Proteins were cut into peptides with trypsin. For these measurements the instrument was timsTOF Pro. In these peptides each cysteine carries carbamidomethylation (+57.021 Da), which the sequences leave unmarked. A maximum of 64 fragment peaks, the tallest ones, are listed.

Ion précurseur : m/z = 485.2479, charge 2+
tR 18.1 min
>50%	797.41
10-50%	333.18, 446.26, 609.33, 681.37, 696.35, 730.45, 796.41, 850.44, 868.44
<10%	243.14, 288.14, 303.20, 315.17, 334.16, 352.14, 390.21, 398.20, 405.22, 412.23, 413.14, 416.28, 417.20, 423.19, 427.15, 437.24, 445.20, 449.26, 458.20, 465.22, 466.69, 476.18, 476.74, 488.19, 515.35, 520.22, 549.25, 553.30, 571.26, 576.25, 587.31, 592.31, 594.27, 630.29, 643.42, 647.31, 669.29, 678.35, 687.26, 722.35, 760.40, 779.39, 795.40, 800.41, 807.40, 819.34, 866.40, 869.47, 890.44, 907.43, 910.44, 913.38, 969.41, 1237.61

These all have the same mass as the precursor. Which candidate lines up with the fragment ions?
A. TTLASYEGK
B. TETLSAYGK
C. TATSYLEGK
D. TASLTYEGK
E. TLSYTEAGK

Option: C; peptide: TATSYLEGK. Compare the matched b and y ions: 2 for A, 1 for B, 6 for C, 3 for D and 1 for E.

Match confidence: confident
Fragment matches: 333.18 y3 | 390.21 y7-H2O^2 | 423.19 int. ATSY | 446.26 y4 | 476.74 prec-NH3^2 | 609.33 y5 | 678.35 y6-H2O | 696.35 y6 | 779.39 y7-H2O | 797.41 y7 | 850.44 y8-H2O | 868.44 y8